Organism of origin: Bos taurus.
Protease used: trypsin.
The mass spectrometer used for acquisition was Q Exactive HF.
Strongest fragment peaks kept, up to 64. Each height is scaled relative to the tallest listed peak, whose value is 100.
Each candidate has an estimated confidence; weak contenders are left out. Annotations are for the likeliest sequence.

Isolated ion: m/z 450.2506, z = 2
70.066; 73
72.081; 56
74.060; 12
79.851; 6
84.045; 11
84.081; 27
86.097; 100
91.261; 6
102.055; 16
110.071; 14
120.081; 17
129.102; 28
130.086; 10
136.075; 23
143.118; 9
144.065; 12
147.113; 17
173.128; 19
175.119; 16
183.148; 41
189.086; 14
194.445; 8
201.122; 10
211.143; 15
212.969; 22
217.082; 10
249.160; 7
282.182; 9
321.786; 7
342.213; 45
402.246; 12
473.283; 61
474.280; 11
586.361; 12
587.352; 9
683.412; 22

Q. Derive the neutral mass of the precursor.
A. By the relation M = (m/z − 1.00728) × 2, M is 898.487 Da.

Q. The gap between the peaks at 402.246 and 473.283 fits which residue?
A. With a residue mass of 71.037, alanine (A) matches the gap of 71.037.

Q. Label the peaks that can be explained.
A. 70.066 immonium P, 74.060 immonium T, 86.097 immonium L/I, 175.119 y1, 183.148 PI-CO internal, 189.086 a2, 211.143 PI internal, 217.082 b2, 282.182 PIA internal, 342.213 y6++, 402.246 y3, 473.283 y4, 586.361 y5, 683.412 y6

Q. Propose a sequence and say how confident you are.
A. DTPIAINR
Confidence: 99%

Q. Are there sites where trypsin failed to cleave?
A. There are none.

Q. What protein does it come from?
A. SPG11 vesicle trafficking associated, spatacsin (SPG11, F1MEB4), residues 1704 to 1711.

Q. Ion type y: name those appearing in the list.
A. y1, y3, y4, y5 and y6.